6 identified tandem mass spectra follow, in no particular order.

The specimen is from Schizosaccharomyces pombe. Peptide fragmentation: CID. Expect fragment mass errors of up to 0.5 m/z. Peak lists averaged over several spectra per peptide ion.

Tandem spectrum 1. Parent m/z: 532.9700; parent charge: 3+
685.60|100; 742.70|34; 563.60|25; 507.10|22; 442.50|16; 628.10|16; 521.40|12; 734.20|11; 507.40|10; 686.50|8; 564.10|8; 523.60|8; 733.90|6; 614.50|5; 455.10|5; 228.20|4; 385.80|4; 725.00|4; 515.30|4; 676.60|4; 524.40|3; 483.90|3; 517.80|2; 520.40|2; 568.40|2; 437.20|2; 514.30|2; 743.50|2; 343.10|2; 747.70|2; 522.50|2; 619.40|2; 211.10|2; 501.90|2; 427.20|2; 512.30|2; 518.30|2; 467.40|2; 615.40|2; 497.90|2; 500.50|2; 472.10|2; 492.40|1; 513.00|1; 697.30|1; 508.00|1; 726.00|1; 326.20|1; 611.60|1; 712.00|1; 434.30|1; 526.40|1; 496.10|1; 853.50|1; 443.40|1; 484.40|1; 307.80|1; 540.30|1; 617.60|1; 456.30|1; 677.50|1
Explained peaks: 228.20 is b2, 343.10 is b3, 385.80 is y7²⁺, 442.50 is y8²⁺, 507.10 is y9²⁺, 563.60 is y10²⁺, 568.40 is b5-NH3, 614.50 is y6, 615.40 is y6 M+1, 628.10 is y11²⁺, 676.60 is y12-H2O²⁺, 685.60 is y12²⁺, 742.70 is y13²⁺
Rank 1: LNDEIEIRPGIVTK 99%
PTMs: none
Calculated monoisotopic mass: 1595.8883 Da
Cleavages seen: 8 of 13
From protein: Eukaryotic translation initiation factor 2 subunit gamma (tif213, Q09130)

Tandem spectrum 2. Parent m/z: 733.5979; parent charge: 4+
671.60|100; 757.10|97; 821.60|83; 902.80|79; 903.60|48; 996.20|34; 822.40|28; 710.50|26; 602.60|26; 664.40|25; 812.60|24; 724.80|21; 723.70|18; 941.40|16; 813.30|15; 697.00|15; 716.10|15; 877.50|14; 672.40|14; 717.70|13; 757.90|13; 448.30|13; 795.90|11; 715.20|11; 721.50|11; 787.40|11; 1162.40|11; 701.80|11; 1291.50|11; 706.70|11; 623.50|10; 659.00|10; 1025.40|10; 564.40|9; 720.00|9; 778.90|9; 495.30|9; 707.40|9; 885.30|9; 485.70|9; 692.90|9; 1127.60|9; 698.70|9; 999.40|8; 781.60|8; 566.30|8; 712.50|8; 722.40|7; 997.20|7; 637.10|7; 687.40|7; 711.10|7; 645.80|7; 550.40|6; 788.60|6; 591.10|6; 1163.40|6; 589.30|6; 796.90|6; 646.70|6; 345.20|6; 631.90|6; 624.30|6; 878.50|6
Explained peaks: 345.20 is y3, 564.40 is b10²⁺, 602.60 is y15³⁺, 623.50 is b6, 645.80 is b11²⁺, 671.60 is y11²⁺, 710.50 is b12²⁺, 757.10 is y13²⁺, 781.60 is b8, 795.90 is b14²⁺, 821.60 is y14²⁺, 902.80 is y15²⁺ or y23³⁺, 941.40 is b9, 996.20 is y16²⁺, 1127.60 is b10
Rank 1: KPQVGIASC[+57.0215]WYEGNPC[+57.0215]NM[+15.9949]HLLDLGR 90%
PTMs: carbamidomethylation on C9, carbamidomethylation on C16 and oxidation on M18
Calculated monoisotopic mass: 2930.3626 Da
Cleavages seen: 8 of 24
From protein: Dihydroxy-acid dehydratase, mitochondrial (SPAC17G8.06c, Q10318)

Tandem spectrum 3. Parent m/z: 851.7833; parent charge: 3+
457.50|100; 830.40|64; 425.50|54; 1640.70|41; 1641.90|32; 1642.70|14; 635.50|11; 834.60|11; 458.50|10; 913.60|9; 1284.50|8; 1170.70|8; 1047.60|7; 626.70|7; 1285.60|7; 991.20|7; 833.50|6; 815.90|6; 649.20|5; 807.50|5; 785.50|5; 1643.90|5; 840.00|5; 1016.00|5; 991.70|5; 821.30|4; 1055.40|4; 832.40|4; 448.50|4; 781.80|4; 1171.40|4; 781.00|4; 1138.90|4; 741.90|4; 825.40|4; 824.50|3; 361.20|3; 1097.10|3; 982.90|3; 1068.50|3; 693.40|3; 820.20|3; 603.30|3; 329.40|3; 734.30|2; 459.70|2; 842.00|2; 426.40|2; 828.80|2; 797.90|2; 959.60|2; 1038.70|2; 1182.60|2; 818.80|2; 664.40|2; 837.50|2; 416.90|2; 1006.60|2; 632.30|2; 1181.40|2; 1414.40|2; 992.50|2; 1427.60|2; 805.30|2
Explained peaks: 361.20 is b3, 457.50 is y8²⁺, 632.30 is y5, 635.50 is y11²⁺, 913.60 is y8, 991.20 is y18²⁺, 1047.60 is y19²⁺, 1055.40 is b10-NH3, 1097.10 is y20²⁺, 1170.70 is y21²⁺, 1284.50 is b12, 1285.60 is b12 M+1, 1640.70 is b15
Rank 1: NVFVIGATNRPDQIDPALM[+15.9949]RPGR 90%
PTMs: oxidation on M19
Calculated monoisotopic mass: 2552.3282 Da
Cleavages seen: 7 of 22
From protein: Cell division cycle protein 48 (cdc48, Q9P3A7)

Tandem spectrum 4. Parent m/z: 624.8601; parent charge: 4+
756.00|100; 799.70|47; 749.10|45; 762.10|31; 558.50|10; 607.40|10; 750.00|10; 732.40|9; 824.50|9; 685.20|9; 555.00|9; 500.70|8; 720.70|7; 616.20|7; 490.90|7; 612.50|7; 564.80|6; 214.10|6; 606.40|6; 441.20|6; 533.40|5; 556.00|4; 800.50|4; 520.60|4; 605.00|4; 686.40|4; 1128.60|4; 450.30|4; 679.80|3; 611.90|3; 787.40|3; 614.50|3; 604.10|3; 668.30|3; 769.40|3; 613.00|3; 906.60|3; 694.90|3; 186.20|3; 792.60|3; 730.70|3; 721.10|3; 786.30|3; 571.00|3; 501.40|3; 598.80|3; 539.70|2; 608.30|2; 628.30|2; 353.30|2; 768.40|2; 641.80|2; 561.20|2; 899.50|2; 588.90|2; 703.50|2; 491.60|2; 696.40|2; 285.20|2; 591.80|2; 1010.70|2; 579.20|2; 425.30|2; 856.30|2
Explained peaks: 214.10 is b2, 285.20 is b3, 555.00 is y10²⁺, 668.30 is b7-NH3, 685.20 is b7 or y12²⁺, 694.90 is b14²⁺, 732.40 is y21-H2O³⁺ or y21-NH3³⁺, 749.10 is y14²⁺, 756.00 is y22-H2O³⁺, 762.10 is y22³⁺, 768.40 is b8-H2O, 769.40 is b8-NH3, 786.30 is b8, 799.70 is y15²⁺, 824.50 is y8, 899.50 is b9, 906.60 is y17²⁺, 1128.60 is b12
Rank 1: NVASAIETLTGALFQRPPLISAVK 99%
PTMs: none
Calculated monoisotopic mass: 2495.4112 Da
Cleavages seen: 9 of 23
From protein: H/ACA ribonucleoprotein complex subunit cbf5 (cbf5, O14007)

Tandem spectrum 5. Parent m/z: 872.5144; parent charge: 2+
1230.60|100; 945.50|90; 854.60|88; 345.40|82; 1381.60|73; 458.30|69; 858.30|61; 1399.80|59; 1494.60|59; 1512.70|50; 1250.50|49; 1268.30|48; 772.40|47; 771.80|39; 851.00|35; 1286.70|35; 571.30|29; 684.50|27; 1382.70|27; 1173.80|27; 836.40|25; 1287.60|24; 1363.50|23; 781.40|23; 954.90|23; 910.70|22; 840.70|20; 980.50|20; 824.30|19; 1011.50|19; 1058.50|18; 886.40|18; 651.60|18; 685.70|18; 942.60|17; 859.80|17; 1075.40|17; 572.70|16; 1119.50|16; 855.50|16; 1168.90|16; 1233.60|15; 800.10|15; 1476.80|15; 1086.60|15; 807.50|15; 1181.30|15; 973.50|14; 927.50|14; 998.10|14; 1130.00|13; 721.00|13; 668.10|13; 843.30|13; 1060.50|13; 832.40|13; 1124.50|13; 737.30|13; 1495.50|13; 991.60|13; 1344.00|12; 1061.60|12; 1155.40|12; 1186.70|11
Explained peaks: 345.40 is y3, 458.30 is y4, 571.30 is b6 or y5, 684.50 is y6, 772.40 is y15²⁺, 781.40 is b8-H2O, 858.30 is y8, 886.40 is b9, 927.50 is y9-H2O, 945.50 is y9, 973.50 is b10, 1058.50 is y10, 1060.50 is b11, 1173.80 is y11 or b12, 1230.60 is y12, 1286.70 is b13, 1287.60 is b13 M+1, 1344.00 is y13, 1399.80 is b14, 1512.70 is b15
Rank 1: SLLSIGDLSSSLLILGR 99%
PTMs: none
Calculated monoisotopic mass: 1743.0142 Da
Cleavages seen: 11 of 16
From protein: THO complex subunit 2 (tho2, Q09779)

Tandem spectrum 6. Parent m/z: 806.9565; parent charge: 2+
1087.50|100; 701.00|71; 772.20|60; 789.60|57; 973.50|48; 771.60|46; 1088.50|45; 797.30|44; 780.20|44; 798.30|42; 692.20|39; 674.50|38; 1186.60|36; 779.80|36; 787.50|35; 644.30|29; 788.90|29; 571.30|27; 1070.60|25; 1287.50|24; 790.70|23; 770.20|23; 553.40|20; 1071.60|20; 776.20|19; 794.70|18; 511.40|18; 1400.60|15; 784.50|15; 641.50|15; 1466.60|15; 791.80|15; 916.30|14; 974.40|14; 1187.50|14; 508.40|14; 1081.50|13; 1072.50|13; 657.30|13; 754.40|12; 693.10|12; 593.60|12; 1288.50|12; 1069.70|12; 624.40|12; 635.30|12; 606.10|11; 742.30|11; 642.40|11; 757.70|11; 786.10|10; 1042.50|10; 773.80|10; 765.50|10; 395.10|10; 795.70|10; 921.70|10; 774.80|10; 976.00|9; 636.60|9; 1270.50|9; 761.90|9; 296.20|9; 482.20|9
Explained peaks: 508.40 is b5-H2O, 511.40 is y4, 644.30 is y11²⁺, 657.30 is y5-NH3, 674.50 is y5, 701.00 is y12²⁺, 787.50 is y6, 916.30 is y7, 973.50 is y8, 974.40 is y8 M+1, 1070.60 is y9-NH3, 1071.60 is y9-NH3 M+1, 1087.50 is y9, 1088.50 is y9 M+1, 1186.60 is y10, 1187.50 is y10 M+1, 1287.50 is y11, 1288.50 is y11 M+1, 1400.60 is y12, 1466.60 is b13
Rank 1: LVLTVNGEIYNHLK 99%
PTMs: none
Calculated monoisotopic mass: 1611.8984 Da
Cleavages seen: 10 of 13
From protein: Probable asparagine synthetase [glutamine-hydrolyzing] (asn1, P78753)